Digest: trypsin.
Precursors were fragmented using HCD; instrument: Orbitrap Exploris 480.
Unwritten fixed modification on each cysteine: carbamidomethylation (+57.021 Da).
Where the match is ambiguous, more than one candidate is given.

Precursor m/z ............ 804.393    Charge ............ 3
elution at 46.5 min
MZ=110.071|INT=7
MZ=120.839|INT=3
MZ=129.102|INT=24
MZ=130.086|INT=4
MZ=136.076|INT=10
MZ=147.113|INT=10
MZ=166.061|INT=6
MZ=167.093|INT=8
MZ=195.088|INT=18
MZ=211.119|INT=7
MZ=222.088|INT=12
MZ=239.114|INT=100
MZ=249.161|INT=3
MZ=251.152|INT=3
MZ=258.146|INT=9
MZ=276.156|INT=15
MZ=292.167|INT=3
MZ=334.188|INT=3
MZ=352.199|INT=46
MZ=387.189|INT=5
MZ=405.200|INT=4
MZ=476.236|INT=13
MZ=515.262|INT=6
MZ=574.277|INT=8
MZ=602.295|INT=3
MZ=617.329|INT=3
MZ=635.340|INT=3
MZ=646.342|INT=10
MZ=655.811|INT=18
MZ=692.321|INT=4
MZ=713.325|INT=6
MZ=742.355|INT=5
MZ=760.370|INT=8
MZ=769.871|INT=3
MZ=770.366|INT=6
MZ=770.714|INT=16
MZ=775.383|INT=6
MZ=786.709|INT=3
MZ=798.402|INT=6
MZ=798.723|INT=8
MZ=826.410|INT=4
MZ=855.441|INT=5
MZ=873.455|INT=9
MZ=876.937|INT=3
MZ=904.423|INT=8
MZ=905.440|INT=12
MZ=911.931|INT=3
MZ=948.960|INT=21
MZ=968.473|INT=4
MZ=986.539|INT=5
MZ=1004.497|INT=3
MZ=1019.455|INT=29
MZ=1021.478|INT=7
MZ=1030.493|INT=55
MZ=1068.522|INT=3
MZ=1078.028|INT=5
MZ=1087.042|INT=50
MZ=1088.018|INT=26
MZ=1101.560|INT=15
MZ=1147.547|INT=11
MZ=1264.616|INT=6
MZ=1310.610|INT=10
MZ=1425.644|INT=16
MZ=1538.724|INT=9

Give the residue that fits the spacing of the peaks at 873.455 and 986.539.
Here the gap is 113.084, a match for leucine or isoleucine (L/I) with its residue mass of 113.084.

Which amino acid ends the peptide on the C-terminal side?
Lysine [K].

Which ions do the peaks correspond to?
y1 147.113, y2 276.156, y3 405.200, y4 476.236, y6 646.342, y7 775.383, y8 904.423, y9 1019.455, y10 1147.547, y10²⁺ 574.277, y11 1310.610, y11²⁺ 655.811, y12 1425.644, y12²⁺ 713.325, y13 1538.724, y13²⁺ 769.871, y14²⁺ 826.410, y15²⁺ 876.937, y16²⁺ 905.440, y17²⁺ 948.960, y18²⁺ 1030.493, y19²⁺ 1087.042, y20³⁺ 770.714, b2 239.114, b3 352.199, b4 515.262, b5 602.295, b7 760.370, b8 873.455, b9 986.539, b10 1101.560, b11 1264.616, b16²⁺ 911.931, b17²⁺ 968.473, b19²⁺ 1068.522, y1-H2O 129.102, y1-NH3 130.086, y2-H2O 258.146, y3-H2O 387.189, y18-H2O²⁺ 1021.478, y19-H2O²⁺ 1078.028, b3-H2O 334.188, b7-H2O 742.355, b8-H2O 855.441, a2 211.119, p-NH3³⁺ 798.723, internal HI 251.152, internal YK 292.167, imm H 110.071, imm Y 136.076, y13²⁺ 13C 770.366

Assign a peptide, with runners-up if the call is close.
THIYSGTLLDYKDEEGIAEEK
Confidence in the match: 99%
Other contenders: n/a